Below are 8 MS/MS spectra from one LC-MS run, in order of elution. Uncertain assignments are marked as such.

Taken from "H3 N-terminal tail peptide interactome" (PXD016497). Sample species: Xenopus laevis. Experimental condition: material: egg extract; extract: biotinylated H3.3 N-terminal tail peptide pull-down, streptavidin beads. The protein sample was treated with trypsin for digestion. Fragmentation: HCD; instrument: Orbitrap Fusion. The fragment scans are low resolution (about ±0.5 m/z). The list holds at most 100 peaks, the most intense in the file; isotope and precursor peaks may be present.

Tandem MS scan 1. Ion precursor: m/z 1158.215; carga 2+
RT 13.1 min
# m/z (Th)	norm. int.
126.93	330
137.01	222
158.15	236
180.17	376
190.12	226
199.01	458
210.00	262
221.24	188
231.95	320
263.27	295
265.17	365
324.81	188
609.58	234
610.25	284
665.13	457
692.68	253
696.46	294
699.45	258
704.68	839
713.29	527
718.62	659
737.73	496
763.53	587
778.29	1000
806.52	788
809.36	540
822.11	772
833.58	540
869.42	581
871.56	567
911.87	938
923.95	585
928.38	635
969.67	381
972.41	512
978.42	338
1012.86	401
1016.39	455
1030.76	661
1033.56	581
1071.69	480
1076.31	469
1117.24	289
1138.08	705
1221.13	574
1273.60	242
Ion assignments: no assignments
Best candidate: no peptide assigned

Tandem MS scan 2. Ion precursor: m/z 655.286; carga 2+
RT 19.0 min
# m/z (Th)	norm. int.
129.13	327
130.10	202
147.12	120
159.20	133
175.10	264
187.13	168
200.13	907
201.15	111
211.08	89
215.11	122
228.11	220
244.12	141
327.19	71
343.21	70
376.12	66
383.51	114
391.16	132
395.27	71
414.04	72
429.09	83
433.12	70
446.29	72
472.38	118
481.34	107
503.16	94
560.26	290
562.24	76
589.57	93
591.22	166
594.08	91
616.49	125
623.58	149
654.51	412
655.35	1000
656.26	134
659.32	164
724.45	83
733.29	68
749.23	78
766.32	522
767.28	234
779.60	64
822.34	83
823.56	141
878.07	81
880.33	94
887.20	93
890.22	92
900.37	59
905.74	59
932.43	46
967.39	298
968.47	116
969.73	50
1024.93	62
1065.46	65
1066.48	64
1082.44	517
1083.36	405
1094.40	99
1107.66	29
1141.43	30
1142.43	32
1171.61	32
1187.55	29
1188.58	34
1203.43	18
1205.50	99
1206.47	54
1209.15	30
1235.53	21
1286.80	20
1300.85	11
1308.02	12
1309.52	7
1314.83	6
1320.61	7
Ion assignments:
- 175.10: y1
- 391.16: y3
- 766.32: y6
- 880.33: y7
- 967.39: y8
- 1082.44: y9
- 228.11: b2
- 343.21: b3
- 749.23: y6-NH3
- 1065.46: y9-NH3
- 211.08: b2-NH3
- 200.13: a2
- 767.28: y6 isotope
- 968.47: y8 isotope
- 1083.36: y9 isotope
Best candidate: NIDSNPYDTDR
Estimated probability: 95%
Modifications: none
Monoisotopic mass: 1308.5582 Da

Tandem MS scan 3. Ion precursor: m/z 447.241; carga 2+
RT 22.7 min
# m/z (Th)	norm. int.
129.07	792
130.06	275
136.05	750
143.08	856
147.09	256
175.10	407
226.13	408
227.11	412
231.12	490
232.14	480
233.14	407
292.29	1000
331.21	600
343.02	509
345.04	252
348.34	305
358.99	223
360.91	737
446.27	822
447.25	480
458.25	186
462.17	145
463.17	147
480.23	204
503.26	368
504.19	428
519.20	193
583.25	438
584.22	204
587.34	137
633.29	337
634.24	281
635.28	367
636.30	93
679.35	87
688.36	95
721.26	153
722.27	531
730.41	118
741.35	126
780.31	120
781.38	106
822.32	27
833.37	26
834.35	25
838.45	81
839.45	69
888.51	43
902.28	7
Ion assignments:
- 147.09: y1
- 721.26: y7
- 822.32: y8
- 358.99: b4
- 462.17: b5
- 129.07: y1-H2O
Best candidate: ATSVCATIK
Estimated probability: 90%
Modifications: none
Monoisotopic mass: 892.4688 Da

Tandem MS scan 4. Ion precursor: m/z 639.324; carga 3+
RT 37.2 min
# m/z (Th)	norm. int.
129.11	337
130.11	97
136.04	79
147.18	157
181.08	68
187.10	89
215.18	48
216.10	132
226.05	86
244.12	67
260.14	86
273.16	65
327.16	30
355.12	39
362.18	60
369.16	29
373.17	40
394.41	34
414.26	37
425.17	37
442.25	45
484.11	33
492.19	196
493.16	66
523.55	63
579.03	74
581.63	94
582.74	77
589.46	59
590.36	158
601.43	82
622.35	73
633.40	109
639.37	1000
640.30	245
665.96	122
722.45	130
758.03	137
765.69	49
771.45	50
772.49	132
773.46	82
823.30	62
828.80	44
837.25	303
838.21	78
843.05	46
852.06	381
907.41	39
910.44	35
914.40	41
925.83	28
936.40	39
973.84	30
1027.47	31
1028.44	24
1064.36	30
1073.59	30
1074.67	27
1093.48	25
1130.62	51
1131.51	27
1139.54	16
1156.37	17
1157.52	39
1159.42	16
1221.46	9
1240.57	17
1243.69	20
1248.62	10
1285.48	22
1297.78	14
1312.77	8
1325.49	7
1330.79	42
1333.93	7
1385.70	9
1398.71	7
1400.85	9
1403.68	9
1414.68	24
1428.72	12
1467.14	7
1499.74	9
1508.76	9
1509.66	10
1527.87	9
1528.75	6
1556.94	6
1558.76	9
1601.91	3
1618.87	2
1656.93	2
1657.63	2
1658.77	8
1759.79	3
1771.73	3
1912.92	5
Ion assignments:
- 147.18: y1
- 260.14: y2
- 579.03: y9++
- 1414.68: y11
- 772.49: y12++
- 837.25: y13++
- 601.43: y14+++
- 244.12: b2
- 373.17: b3
- 187.10: b3++
- 1157.52: b9
- 1528.75: b12
- 828.80: b13++
- 129.11: y1-H2O
- 226.05: b2-H2O
- 355.12: b3-H2O
- 484.11: b4-H2O
- 1027.47: b8-NH3
- 216.10: a2
- 633.40: precursor-H2O+++
- 1028.44: b8-NH3 isotope
Best candidate: DKEEEEQRLIEEQLK
Estimated probability: 98%
Modifications: none
Monoisotopic mass: 1914.9535 Da

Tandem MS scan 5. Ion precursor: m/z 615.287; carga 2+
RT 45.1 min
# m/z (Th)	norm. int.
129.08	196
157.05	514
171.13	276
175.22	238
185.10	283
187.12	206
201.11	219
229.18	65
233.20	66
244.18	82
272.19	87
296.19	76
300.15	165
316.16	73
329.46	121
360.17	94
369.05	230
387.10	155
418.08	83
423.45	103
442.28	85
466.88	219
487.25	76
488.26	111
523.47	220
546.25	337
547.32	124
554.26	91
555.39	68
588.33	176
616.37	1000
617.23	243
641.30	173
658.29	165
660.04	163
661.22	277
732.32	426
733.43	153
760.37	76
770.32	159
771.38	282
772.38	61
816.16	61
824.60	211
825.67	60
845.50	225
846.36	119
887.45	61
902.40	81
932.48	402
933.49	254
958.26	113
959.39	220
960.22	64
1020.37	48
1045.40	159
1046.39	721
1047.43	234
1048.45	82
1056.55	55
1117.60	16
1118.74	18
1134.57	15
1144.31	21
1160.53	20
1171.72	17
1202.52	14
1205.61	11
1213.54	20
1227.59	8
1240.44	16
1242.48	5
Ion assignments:
- 175.22: y1
- 554.26: y4
- 641.30: y5
- 770.32: y6
- 958.26: y8
- 1045.40: y9
- 523.47: y9++
- 185.10: b2
- 272.19: b3
- 658.29: b7-H2O
- 244.18: a3
- 157.05: a2 or y1-H2O
- 442.28: b5-H2O or y7-H2O++
Best candidate: ALSGMESYCIR
Estimated probability: 90%
Modifications: none
Monoisotopic mass: 1228.5580 Da

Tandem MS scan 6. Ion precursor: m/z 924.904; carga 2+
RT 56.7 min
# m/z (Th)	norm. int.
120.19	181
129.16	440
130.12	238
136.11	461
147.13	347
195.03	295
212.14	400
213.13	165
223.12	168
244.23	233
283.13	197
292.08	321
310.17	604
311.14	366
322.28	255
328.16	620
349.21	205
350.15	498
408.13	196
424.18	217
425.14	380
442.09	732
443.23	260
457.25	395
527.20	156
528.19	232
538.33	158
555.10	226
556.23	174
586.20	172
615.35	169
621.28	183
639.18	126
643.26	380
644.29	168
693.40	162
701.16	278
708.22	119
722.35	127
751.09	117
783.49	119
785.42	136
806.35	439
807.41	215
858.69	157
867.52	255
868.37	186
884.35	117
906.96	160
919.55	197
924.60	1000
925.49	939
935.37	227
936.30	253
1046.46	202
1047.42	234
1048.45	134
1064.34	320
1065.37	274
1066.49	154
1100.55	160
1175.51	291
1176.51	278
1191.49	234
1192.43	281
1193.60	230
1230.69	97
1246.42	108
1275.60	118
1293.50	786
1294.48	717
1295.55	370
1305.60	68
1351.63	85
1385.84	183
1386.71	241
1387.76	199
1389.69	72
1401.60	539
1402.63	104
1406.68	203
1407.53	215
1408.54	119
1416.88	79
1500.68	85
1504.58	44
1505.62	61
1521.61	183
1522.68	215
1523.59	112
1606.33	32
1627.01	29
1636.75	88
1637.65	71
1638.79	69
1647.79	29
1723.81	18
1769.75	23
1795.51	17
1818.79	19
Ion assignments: no assignments
Best candidate: unidentified

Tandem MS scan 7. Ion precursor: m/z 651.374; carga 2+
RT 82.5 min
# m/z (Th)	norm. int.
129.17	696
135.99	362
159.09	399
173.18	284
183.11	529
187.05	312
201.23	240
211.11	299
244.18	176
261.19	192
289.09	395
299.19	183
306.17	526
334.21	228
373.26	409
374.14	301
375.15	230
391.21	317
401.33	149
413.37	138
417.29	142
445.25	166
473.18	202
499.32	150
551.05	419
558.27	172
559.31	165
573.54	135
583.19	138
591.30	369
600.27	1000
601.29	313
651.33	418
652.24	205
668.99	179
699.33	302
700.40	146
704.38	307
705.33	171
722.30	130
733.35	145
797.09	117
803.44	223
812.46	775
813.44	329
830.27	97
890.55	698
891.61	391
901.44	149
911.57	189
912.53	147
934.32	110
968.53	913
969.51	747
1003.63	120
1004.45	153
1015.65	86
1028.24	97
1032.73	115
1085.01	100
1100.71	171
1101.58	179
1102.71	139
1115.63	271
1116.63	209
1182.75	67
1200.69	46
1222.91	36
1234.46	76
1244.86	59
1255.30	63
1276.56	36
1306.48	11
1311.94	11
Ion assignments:
- 375.15: y3
- 600.27: y5
- 699.33: y6
- 812.46: y7
- 911.57: y8
- 968.53: y9
- 1115.63: y10
- 558.27: y10++
- 334.21: b2
- 391.21: b3
- 473.18: b4-NH3
- 306.17: a2
- 601.29: y5 isotope
- 700.40: y6 isotope
- 813.44: y7 isotope
- 1116.63: y10 isotope
Best candidate: WFGVLVPQSLR
Estimated probability: 95%
Modifications: none
Monoisotopic mass: 1300.7292 Da

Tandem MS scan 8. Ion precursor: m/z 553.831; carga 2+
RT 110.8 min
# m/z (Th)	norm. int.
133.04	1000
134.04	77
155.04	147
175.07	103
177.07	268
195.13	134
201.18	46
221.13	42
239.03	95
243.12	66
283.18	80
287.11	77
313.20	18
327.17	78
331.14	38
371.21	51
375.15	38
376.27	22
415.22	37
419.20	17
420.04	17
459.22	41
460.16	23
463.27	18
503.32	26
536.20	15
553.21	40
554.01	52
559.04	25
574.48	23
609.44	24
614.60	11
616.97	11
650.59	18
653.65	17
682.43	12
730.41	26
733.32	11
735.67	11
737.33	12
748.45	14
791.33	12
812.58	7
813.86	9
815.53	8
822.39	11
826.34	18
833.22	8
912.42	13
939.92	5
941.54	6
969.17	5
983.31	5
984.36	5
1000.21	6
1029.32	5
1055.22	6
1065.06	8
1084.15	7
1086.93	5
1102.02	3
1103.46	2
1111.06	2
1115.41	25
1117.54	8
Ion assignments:
- 175.07: y1
- 331.14: y2
- 195.13: b2
- 177.07: b2-H2O
Best candidate: HGVANLALRR
Estimated probability: 35%